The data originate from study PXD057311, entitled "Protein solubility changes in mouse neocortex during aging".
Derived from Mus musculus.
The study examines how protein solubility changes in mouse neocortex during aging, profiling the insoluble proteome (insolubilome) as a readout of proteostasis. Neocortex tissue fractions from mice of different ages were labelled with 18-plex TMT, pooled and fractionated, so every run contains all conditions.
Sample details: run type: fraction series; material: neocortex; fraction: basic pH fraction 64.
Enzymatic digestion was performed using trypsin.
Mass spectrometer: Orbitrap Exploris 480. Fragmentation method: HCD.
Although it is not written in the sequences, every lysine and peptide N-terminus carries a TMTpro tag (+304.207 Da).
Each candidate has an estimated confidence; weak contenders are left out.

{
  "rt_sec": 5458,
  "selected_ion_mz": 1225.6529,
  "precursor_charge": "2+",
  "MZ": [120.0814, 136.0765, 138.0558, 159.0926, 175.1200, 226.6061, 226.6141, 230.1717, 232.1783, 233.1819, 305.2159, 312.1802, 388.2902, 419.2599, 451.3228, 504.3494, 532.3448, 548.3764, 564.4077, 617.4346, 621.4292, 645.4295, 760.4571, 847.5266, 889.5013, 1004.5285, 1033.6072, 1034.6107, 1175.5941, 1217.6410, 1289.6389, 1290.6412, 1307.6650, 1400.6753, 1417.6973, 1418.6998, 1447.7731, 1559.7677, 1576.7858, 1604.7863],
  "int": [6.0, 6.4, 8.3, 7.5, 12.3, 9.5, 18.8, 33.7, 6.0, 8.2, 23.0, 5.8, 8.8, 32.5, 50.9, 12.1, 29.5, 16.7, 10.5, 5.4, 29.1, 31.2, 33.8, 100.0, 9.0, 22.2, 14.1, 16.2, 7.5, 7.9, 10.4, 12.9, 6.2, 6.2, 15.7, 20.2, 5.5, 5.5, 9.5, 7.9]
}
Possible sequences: {"NLIDEDGNNQWPEGLK": "99%"}
Modifications: only the fixed ones
Mass error: +7.3 ppm
Explained intensity: 73%
Backbone bonds with an ion: 13 of 15
Organism: Mus musculus
Precursor neutral mass: 2449.291 Da
Order not fixed by the main ion series: G7-N8, P12-E13
Ion assignments: 847.5266: y5, 451.3228: y1, 760.4571: b4, 419.2599: b1, 645.4295: b3, 532.3448: b2, 621.4292: y3, 305.2159: whole tag, 1004.5285: b6, 1418.6998: b10+i, 1034.6107: y6+i, 1417.6973: b10, 1033.6072: y6, 1290.6412: b9+i, 504.3494: a2, 564.4077: y2, 1289.6389: b9, 889.5013: b5, 1175.5941: b8, 159.0926: imm(W), 1400.6753: b10-NH3, 617.4346: a3